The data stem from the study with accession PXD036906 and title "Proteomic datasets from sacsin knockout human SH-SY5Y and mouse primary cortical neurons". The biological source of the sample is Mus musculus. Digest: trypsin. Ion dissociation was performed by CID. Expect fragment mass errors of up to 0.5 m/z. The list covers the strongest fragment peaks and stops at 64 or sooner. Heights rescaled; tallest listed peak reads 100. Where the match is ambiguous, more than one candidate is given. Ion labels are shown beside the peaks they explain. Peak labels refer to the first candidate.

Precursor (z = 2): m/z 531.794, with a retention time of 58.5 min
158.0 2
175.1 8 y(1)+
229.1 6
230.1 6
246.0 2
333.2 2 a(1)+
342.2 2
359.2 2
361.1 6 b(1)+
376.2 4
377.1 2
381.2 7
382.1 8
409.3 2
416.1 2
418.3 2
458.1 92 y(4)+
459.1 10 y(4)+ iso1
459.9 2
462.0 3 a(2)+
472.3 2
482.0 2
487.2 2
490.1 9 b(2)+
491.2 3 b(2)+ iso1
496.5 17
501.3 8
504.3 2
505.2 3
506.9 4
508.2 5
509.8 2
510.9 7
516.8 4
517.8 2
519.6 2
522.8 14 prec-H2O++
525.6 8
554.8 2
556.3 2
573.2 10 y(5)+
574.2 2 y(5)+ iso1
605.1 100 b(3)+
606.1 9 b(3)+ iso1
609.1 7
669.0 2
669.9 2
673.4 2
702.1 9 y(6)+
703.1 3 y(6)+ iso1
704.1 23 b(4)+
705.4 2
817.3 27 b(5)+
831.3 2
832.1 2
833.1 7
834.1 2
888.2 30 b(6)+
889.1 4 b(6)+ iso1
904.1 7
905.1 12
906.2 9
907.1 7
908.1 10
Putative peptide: [TMT6plex]-MEDVIAR
Confidence: 0.99
Could also be: none found
PTMs: a TMT 6/10/11-plex tag on the N-terminus
Theoretical neutral mass: 1061.5742 Da
Backbone bonds with an ion: 6 of 6
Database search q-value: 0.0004
Organism: Mus musculus
Neutral mass: 1061.573 Da